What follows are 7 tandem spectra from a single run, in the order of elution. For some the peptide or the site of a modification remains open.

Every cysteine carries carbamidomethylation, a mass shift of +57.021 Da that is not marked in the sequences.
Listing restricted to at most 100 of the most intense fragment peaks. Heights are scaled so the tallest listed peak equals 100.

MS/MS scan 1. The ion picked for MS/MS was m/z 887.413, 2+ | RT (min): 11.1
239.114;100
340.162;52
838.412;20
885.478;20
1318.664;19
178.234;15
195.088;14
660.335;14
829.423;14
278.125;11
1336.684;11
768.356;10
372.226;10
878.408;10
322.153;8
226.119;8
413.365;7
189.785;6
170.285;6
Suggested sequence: THTPSPTS(ph)PKSNSPQK - possible, 50%; alternatively THTPS(ph)PTSPKSNSPQK - unlikely, 30%; alternatively THTPSPT(ph)SPKSNSPQK - unlikely, 5%
Localization is not certain.
Ions assigned, taking the likeliest candidate: {"226.119": "int. PQ", "239.114": "b2", "322.153": "b3-H2O", "340.162": "b3", "372.226": "y3", "660.335": "y6", "768.356": "y14++", "838.412": "precursor-H3PO4++", "878.408": "precursor-H2O++", "885.478": "y8", "1336.684": "y13-H3PO4"}

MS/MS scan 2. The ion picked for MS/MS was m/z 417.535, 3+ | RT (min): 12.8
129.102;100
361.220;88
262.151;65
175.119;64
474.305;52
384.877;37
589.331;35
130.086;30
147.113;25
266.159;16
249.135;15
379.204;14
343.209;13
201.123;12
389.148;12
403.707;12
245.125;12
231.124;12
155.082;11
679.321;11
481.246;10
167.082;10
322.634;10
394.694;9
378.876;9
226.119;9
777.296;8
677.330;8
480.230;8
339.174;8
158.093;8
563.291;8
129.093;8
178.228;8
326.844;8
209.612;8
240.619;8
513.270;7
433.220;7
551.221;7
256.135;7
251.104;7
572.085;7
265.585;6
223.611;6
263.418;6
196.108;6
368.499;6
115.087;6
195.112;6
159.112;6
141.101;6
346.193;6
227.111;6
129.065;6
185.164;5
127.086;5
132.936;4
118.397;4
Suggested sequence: KHS(ph)QTDLVSR - likely, 75%; alternatively KHSQT(ph)DLVSR - unlikely, 20%
Localization is not certain.
Ions assigned, taking the likeliest candidate: {"158.093": "y1-NH3", "175.119": "y1", "245.125": "y2-NH3", "249.135": "b2-NH3", "262.151": "y2", "266.159": "b2", "322.634": "b5-H2O++", "343.209": "y3-H2O", "361.220": "y3", "384.877": "precursor-H3PO4+++", "389.148": "b6++", "474.305": "y4", "589.331": "y5", "679.321": "b6-H3PO4", "777.296": "b6"}

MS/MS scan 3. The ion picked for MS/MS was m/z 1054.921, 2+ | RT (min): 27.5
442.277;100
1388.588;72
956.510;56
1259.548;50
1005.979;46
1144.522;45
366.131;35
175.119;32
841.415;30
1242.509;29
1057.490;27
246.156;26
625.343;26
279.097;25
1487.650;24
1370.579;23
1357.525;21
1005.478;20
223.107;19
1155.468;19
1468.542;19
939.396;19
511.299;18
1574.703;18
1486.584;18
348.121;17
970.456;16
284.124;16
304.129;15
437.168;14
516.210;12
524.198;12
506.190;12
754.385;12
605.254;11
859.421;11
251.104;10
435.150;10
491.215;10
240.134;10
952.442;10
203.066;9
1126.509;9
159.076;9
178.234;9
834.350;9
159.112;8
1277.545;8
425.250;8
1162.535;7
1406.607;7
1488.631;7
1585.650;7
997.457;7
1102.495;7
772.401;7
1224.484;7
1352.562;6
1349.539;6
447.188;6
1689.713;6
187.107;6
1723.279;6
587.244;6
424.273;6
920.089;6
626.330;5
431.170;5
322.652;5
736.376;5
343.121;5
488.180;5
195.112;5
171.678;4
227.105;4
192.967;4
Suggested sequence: ASYDSVEDSSESENS(ph)PVAR - confident, 99%
Mods: phosphorylation on S15
Backbone bonds with an ion: 11 of 18
Ions assigned: {"159.076": "b2", "159.112": "int. SV-CO", "175.119": "y1", "187.107": "int. SV", "203.066": "int. DS", "223.107": "int. SY-CO", "246.156": "y2", "251.104": "int. SY", "279.097": "int. YD", "304.129": "b3-H2O", "348.121": "int. SYD-H2O", "366.131": "int. SYD", "425.250": "y4-NH3", "437.168": "b4", "442.277": "y4", "506.190": "b5-H2O", "511.299": "y5-H3PO4", "524.198": "b5", "605.254": "b6-H2O", "625.343": "y6-H3PO4", "754.385": "y7-H3PO4", "834.350": "y7-H2O", "841.415": "y8-H3PO4", "939.396": "y8", "970.456": "y9-H3PO4", "1057.490": "y10-H3PO4", "1144.522": "y11-H3PO4", "1155.468": "y10", "1224.484": "y11-H2O", "1242.509": "y11", "1259.548": "y12-H3PO4", "1357.525": "y12", "1388.588": "y13-H3PO4", "1468.542": "y13-H2O", "1486.584": "y13", "1487.650": "y14-H3PO4", "1574.703": "y15-H3PO4", "1585.650": "y14", "1689.713": "y16-H3PO4"}

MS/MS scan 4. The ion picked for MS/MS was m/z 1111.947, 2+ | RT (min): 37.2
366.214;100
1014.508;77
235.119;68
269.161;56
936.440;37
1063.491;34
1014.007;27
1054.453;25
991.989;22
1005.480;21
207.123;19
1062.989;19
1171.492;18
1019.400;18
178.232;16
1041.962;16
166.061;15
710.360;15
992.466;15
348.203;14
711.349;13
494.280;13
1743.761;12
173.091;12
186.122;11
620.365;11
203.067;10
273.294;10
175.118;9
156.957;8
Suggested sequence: AEDSYTSQHTS(ph)PESEGAPHL - probable, 85%
Mods: phosphorylation on S11
Backbone bonds with an ion: 6 of 19
Ions assigned: {"173.091": "a2", "269.161": "y2", "348.203": "y3-H2O", "366.214": "y3", "494.280": "y5", "710.360": "y7", "936.440": "y9", "1005.480": "y10-H3PO4", "1019.400": "b9"}

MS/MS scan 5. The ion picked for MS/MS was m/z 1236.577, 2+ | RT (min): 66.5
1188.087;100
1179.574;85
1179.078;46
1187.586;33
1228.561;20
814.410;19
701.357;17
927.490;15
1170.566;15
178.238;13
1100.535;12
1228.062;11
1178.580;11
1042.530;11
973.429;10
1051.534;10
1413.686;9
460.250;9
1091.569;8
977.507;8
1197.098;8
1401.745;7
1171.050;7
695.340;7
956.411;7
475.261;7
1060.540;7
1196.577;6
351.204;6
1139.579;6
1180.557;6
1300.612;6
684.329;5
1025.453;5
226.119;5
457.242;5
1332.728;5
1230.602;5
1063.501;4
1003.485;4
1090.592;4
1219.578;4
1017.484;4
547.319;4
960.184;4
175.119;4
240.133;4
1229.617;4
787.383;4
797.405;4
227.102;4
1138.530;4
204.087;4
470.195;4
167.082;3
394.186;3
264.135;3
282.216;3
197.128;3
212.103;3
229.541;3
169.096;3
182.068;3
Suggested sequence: QNSATERADS(ph)IEIYIPEAQTR - probable, 90%
Mods: phosphorylation on S10
Backbone bonds with an ion: 8 of 20
Ions assigned: {"175.119": "y1", "475.261": "y4", "684.329": "y6-NH3", "701.357": "y6", "787.383": "b7", "797.405": "y7-NH3", "956.411": "b9-NH3", "973.429": "b9", "977.507": "y8", "1063.501": "y18-NH3++", "1090.592": "y9", "1100.535": "b20-H3PO4++", "1187.586": "precursor-H3PO4++", "1228.062": "precursor-NH3++", "1228.561": "precursor-NH3++ 13C", "1332.728": "y11", "1401.745": "y12-H3PO4"}

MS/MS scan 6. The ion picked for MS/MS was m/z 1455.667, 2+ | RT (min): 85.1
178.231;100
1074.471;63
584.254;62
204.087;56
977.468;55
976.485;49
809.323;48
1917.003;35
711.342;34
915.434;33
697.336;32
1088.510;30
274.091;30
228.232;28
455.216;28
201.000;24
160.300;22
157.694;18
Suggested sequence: DPLEEIQPLNDLDESQPPAPGS(ph)PESR - unlikely, 35%; alternatively DPLEEIQPLNDLDESQPPAPGSPES(ph)R - unlikely, 25%
Localization is not certain.
Ions assigned, taking the likeliest candidate: {"455.216": "b4", "584.254": "b5", "697.336": "b6", "711.342": "y7-H3PO4", "809.323": "y7", "976.485": "y10-H3PO4", "1074.471": "y10"}

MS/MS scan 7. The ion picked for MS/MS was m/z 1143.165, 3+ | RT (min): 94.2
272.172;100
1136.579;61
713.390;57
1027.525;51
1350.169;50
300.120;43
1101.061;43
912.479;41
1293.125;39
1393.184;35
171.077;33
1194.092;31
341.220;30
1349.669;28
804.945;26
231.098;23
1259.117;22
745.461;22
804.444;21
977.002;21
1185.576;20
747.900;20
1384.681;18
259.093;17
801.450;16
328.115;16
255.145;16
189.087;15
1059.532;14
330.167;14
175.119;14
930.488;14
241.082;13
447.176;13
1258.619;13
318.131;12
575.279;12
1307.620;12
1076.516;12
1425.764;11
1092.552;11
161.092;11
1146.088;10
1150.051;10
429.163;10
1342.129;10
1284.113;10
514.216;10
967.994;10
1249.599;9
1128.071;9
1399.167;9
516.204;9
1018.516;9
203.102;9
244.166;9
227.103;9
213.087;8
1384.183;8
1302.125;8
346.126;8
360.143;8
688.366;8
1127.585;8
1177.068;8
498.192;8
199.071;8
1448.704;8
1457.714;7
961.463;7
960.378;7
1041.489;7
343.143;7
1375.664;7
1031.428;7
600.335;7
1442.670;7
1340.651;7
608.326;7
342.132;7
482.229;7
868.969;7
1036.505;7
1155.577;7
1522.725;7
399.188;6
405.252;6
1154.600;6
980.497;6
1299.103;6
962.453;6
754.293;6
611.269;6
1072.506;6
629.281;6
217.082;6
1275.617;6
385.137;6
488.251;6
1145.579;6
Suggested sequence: STEES(ph)LSEDAFTESELS(ph)PIREELLSSEPR - likely, 70%; alternatively STEESLS(ph)EDAFTESELS(ph)PIREELLSSEPR - unlikely, 30%
Localization is not certain.
Ions assigned, taking the likeliest candidate: {"161.092": "a2", "171.077": "b2-H2O", "175.119": "y1", "189.087": "b2", "199.071": "int. SE-H2O", "203.102": "int. TE-CO", "213.087": "int. TE-H2O", "217.082": "int. SE", "227.103": "int. EP", "231.098": "int. TE", "241.082": "int. EE-H2O", "255.145": "y2-NH3", "259.093": "int. EE", "272.172": "y2", "300.120": "b3-H2O", "318.131": "b3", "328.115": "int. ESE-H2O", "330.167": "int. LSE", "342.132": "int. TEE-H2O", "346.126": "int. ESE", "360.143": "int. TEE", "429.163": "b4-H2O", "447.176": "b4", "488.251": "y4", "516.204": "b5-H3PO4", "575.279": "y5", "608.326": "y10++", "629.281": "b6-H3PO4", "688.366": "y6", "713.390": "y12++", "747.900": "y13-H3PO4++", "801.450": "y7", "804.444": "y14-H3PO4++", "804.945": "y14-H3PO4++ 13C", "868.969": "y15-H3PO4++", "912.479": "y8-H2O", "930.488": "y8", "960.378": "b9-H3PO4", "961.463": "y16++", "977.002": "y17-H3PO4++", "1027.525": "y18-H3PO4++", "1031.428": "b10-H3PO4", "1059.532": "y9", "1076.516": "y18++", "1101.061": "y19-H3PO4++", "1136.579": "y20-H3PO4++", "1150.051": "y19++", "1177.068": "y20-NH3++", "1185.576": "y20++", "1194.092": "y21-H3PO4++", "1258.619": "y22-H3PO4++", "1259.117": "y22-H3PO4++ 13C", "1299.103": "y22-NH3++", "1302.125": "y23-H3PO4++", "1307.620": "y22++", "1342.129": "y23-H2O++", "1399.167": "y24-NH3++", "1425.764": "y12"}

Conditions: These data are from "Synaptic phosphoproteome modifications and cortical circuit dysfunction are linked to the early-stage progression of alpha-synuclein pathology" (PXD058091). Taxon: Mus musculus. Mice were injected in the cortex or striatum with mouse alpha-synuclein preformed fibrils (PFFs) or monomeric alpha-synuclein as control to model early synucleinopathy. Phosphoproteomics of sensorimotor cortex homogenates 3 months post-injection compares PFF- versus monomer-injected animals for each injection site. Recorded for this sample: strain: C57; material: sensorimotor cortex homogenate; treatment: monomeric alpha-synuclein (control); time: 3 months post-injection; extract: phosphopeptide enrichment (PolyMAC). Digested with trypsin. Acquisition: HCD on Orbitrap Fusion Lumos.